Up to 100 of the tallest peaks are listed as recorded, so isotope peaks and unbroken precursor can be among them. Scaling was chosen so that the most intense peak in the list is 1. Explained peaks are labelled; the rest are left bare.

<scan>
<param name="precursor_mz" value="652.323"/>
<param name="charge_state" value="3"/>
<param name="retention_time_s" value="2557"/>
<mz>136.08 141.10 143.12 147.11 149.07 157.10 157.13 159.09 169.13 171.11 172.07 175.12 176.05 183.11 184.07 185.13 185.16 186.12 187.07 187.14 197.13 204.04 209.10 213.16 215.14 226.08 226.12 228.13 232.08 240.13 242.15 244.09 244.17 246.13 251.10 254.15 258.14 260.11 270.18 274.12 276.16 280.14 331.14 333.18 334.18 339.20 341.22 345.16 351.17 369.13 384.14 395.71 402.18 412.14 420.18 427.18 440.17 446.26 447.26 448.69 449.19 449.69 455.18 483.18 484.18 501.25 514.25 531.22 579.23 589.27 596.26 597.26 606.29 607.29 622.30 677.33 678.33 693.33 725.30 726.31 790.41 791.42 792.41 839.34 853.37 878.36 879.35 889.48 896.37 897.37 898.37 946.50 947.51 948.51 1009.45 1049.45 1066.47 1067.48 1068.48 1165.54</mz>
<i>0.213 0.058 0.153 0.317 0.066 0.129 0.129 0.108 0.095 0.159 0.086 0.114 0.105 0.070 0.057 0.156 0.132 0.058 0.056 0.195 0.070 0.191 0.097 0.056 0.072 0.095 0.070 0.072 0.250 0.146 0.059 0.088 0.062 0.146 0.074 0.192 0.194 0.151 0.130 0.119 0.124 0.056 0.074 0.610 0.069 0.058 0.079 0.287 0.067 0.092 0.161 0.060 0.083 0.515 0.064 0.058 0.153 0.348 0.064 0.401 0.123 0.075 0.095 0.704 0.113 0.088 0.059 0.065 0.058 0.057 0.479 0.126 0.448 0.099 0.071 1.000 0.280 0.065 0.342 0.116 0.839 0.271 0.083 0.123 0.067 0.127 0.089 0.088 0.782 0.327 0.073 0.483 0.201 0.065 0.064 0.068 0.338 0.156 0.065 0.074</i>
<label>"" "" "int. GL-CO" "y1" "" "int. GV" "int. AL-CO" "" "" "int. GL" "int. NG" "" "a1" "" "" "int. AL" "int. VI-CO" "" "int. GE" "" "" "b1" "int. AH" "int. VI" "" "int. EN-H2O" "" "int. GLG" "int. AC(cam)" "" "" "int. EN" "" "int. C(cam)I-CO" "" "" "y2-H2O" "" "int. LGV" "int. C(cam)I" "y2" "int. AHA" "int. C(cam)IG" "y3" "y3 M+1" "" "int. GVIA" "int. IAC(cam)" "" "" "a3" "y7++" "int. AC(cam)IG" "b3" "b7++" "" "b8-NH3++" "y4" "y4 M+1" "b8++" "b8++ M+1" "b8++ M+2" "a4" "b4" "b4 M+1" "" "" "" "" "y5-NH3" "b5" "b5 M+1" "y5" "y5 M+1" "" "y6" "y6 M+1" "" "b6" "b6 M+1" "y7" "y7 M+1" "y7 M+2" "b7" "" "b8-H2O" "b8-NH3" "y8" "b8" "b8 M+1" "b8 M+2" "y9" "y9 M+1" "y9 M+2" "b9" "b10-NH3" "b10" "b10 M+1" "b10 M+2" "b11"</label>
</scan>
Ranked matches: {"(carb)-C(cam)AHALENGLGVIAC(cam)IGEK": "75%"}
Neutral mass: 1953.947 Da

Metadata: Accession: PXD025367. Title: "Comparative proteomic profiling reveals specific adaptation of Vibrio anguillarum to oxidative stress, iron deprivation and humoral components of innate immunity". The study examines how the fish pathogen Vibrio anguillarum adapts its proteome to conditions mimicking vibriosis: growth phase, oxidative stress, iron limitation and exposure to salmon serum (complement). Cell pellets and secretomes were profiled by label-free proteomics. Sample conditions: organism: Vibrio anguillarum. Proteolytic enzyme: trypsin. Fragment spectra were generated by HCD and measured on Q Exactive.